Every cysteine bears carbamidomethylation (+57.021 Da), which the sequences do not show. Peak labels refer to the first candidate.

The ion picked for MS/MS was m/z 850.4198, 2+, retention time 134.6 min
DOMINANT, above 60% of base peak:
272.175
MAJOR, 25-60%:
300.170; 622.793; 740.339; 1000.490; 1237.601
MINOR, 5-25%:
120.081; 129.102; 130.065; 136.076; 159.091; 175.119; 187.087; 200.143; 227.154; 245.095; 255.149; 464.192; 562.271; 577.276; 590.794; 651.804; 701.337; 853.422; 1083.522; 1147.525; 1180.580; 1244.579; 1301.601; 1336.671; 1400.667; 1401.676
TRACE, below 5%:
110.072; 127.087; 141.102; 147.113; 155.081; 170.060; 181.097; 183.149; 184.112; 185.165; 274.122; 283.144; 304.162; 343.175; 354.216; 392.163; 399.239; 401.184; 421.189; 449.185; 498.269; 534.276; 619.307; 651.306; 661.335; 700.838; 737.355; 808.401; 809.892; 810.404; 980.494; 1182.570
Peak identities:
120.081 → Imm-F
127.087 → internal-GP-CO
136.076 → Imm-Y
155.081 → internal-GP
159.091 → Imm-W
175.119 → y1
245.095 → internal-PM[Oxidation]
272.175 → a2
274.122 → internal-LC
300.170 → b2
304.162 → y2
392.163 → internal-PM[Oxidation]F
399.239 → b3
401.184 → internal-VGPM[Oxidation]
449.185 → internal-GPM[Oxidation]F
464.192 → y3
577.276 → y4
590.794 → y9-CH4SO^2+
619.307 → y10-CH4SO^2+
622.793 → y9^2+
651.306 → y10^2+
651.804 → y10^2+ iso1
700.838 → y11^2+
701.337 → y11^2+ iso1
740.339 → y5
853.422 → y6
1000.490 → y7
1083.522 → y8-CH4SO
1147.525 → y8
1180.580 → y9-CH4SO
1237.601 → y10-CH4SO
1244.579 → y9
1301.601 → y10
1336.671 → y11-CH4SO
1400.667 → y11
1401.676 → y11 iso1
Best hit: WIVGPM[Oxidation]FLYLCER
How sure: secure
Matched intensity: 80%
Bonds covered: 11 of 12
Protein match: NADPH oxidase 2 (Cybb, Q61093)
Organism: Mus musculus
Order not shown by the fragments: W1-I2

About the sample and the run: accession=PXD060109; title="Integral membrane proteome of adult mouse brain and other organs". Taxon: Mus musculus. Recorded for this sample: genotype: wild type; material: spleen; extract: integral membrane fraction (carbonate-extracted); time: adult. Peptides were generated by digestion with trypsin.